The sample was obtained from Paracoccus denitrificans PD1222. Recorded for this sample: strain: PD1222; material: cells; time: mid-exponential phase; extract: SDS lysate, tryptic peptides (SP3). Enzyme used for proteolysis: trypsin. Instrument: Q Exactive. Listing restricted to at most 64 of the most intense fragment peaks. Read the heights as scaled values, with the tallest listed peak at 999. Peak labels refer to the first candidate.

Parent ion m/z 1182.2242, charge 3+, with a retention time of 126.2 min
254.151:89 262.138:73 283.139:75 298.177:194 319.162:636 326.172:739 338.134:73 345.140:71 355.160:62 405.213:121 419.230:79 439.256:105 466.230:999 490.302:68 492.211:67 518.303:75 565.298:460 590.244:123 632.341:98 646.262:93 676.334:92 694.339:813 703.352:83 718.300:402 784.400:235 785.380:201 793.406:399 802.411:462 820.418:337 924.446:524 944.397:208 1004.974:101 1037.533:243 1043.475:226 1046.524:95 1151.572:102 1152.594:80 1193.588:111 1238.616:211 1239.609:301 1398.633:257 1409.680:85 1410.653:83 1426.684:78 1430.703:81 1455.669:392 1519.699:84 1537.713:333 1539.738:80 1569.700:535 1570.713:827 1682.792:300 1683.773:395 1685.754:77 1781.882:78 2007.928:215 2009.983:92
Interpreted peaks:
y2 +DK 262.138
y3 +G 319.162
y4 +F 466.230
y5 +V 565.298
y6 +E 694.339
y7 +V 793.406
y8 +M 924.446
y9 +L 1037.533
y10 +N 1151.572
y11 +S 1238.616
y12 +C[Carbamidomethyl] 1398.633
y13 +G 1455.669
y14 +N 1569.700
y15 +I 1682.792
y16 +V 1781.882
y18 +PE 2007.928
b4 419.230
b5 +V 518.303
b6 +N 632.341
b8 +ST 820.418
b10 +PE 1046.524
b11 +F 1193.588
b13 +TD 1409.680
b14 +Q 1537.713
y6-H2O 676.334
b3-H2O 254.151
b8-H2O 802.411
b14-H2O 1519.699
a5 490.302
internal PEV 326.172
internal TDQ 345.140
internal QPE 355.160
internal TGFV 405.213
internal PEVI 439.256
internal FTDQ 492.211
internal PEFTD 590.244
internal PEFTDQ 718.300
y11 13C 1239.609
y14 13C 1570.713
Shortlist: {"LTGFVNSTPEFTDQPEVINGC[Carbamidomethyl]SNLMVEVFGDK": "near certain"}
Elemental formula: C155H238N38O53S2
Mass error: -0.9 ppm
Explained intensity: 82%
Bond coverage: 23 of 31
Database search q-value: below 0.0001
From protein: Endoribonuclease L-PSP (Pden_2736, A1B5M6)
Species: Paracoccus denitrificans
Precursor neutral mass: 3543.651 Da